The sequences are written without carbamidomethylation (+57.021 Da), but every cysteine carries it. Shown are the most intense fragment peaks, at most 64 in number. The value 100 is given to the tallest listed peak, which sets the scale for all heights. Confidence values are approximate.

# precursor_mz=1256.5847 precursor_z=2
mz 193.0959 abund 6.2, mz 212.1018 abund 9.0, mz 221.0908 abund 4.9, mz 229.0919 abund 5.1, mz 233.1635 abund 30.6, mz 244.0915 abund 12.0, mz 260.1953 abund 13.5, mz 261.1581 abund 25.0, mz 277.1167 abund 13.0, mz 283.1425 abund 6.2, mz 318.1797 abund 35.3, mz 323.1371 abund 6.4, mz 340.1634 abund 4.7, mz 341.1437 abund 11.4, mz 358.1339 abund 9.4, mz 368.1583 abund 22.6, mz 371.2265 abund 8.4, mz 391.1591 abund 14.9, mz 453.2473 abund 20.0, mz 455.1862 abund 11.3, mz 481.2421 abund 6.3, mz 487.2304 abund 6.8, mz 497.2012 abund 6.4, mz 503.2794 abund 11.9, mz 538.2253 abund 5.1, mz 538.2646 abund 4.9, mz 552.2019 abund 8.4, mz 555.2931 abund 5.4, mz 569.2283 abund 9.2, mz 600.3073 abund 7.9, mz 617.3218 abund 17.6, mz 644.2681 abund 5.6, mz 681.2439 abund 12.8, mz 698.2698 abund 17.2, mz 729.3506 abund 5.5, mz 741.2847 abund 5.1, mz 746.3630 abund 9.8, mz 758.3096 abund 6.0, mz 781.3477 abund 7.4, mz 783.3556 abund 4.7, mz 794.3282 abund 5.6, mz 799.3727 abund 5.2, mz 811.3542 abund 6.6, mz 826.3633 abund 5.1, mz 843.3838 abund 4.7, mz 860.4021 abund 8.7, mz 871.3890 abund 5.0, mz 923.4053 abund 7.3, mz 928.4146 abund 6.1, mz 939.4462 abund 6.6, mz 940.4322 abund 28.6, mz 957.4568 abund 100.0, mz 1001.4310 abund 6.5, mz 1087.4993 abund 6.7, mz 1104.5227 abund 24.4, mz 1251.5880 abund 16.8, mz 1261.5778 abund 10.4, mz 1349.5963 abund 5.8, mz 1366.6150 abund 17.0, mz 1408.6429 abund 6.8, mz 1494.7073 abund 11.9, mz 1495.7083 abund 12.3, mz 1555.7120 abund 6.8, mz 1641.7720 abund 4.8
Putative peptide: LFGYFENFKDFFPNENNELK (prob. 99%)
Modifications: none
Formula: C120H162N26O34
Calculated monoisotopic mass: 2511.1747 Da
Error: -7.9 ppm
Intensity explained: 83%
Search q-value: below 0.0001
Protein match: Uncharacterized protein (Fjoh_0504, A5FMM2)
Location: 198-217
Precursor neutral mass: 2511.155 Da
Ion assignments: 260.1953 = y2, 503.2794 = y4, 617.3218 = y5, 746.3630 = y6, 860.4021 = y7, 957.4568 = y8, 1104.5227 = y9, 1251.5880 = y10, 1366.6150 = y11, 1494.7073 = y12, 1641.7720 = y13, 261.1581 = b2, 318.1797 = b3, 481.2421 = b4, 871.3890 = b7, 1261.5778 = b10, 1408.6429 = b11, 1555.7120 = b12, 371.2265 = y3-18, 843.3838 = y7-17, 939.4462 = y8-18, 940.4322 = y8-17, 1087.4993 = y9-17, 1349.5963 = y11-17, 1001.4310 = b8-17, 233.1635 = a2, 453.2473 = a4, 193.0959 = int GY-28, 212.1018 = int PN, 221.0908 = int GY, 229.0919 = int NN, 244.0915 = int EN, 277.1167 = int FE, 341.1437 = int PNE, 358.1339 = int NEN, 368.1583 = int FGY, 391.1591 = int FEN, 455.1862 = int PNEN, 497.2012 = int GYFE, 538.2253 = int FENF, 538.2646 = int FKDF, 569.2283 = int PNENN, 698.2698 = int PNENNE, 1495.7083 = y12 M+1

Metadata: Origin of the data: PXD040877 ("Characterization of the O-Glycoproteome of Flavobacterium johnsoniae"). Sample origin: Flavobacterium johnsoniae UW101. Recorded for this sample: strain: UW101; material: soluble fraction; extract: SDS-PAGE gel bands, trypsin digest. Peptides were produced with trypsin as the protease. The instrument in this experiment was Orbitrap Fusion Lumos.